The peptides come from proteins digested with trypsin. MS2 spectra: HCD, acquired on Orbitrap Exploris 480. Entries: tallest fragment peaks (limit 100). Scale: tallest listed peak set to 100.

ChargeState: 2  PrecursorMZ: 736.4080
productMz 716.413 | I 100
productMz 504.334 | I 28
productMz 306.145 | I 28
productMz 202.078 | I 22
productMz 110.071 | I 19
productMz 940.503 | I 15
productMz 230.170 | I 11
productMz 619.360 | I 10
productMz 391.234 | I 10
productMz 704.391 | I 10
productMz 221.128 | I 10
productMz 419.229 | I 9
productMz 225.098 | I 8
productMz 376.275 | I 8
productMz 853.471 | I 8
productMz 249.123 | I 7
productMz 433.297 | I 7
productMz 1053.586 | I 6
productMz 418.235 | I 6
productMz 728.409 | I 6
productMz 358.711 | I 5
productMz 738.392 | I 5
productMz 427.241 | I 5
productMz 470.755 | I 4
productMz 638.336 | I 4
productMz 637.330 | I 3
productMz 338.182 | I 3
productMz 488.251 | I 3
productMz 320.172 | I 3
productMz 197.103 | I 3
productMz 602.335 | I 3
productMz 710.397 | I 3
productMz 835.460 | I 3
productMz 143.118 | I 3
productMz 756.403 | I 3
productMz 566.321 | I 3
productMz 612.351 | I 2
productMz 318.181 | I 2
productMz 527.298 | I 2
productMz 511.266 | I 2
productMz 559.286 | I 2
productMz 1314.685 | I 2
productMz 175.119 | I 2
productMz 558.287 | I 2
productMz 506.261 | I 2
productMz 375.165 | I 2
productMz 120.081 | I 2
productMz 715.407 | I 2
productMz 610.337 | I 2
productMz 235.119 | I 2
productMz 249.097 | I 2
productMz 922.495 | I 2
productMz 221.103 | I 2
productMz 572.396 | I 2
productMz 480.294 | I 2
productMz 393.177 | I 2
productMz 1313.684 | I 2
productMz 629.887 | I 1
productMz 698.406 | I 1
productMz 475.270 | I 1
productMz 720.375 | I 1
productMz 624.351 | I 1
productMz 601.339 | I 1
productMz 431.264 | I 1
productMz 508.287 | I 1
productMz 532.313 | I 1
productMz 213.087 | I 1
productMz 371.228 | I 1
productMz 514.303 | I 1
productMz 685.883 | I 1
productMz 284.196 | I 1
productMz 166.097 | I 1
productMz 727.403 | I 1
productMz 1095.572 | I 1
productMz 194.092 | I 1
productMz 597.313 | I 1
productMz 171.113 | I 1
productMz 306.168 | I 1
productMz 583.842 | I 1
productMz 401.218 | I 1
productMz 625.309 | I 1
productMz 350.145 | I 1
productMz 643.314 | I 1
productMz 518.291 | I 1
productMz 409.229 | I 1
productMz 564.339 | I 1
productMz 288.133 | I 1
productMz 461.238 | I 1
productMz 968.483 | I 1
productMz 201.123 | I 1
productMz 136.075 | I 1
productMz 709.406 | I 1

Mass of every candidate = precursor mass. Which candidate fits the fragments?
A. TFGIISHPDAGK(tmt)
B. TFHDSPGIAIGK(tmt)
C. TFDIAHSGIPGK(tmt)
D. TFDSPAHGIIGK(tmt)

A. b and y ions that find a matching peak: 19 for A, 5 for B, 5 for C and 5 for D.

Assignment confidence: firm, 99%
Peak annotations: y1 = 376.275, y2 = 433.297, y3 = 504.334, y4 = 619.360, y5 = 716.413, y6 2+ = 427.241, y7 = 940.503, y7 2+ = 470.755, y8 = 1053.586, y8 2+ = 527.298, y9 2+ = 583.842, y10 2+ = 612.351, y11 2+ = 685.883, b2 = 249.123, b3 = 306.145, b4 = 419.229, b5 = 532.313, b7 = 756.403, b9 = 968.483, y4-NH3 = 602.335, y5-H2O = 698.406, y6-H2O 2+ = 418.235, y7-H2O = 922.495, y8-H2O 2+ = 518.291, b3-H2O = 288.133, b4-H2O = 401.218, b5-H2O = 514.303, b6-H2O = 601.339, b7-H2O = 738.392, a2 = 221.128, a4 = 391.234, a7 = 728.409, precursor-H2O 2+ = 727.403, int GI-CO = 143.118, int GI = 171.113, int SH-CO = 197.103, int IS = 201.123, int PD = 213.087, int SH = 225.098, int HP = 235.119, int GII = 284.196, int FGI = 318.181, int ISH-H2O = 320.172, int ISH = 338.182, int HPD = 350.145, int GIIS = 371.228, int FGII = 431.264, immonium H = 110.071, immonium F = 120.081, intact tag = 230.170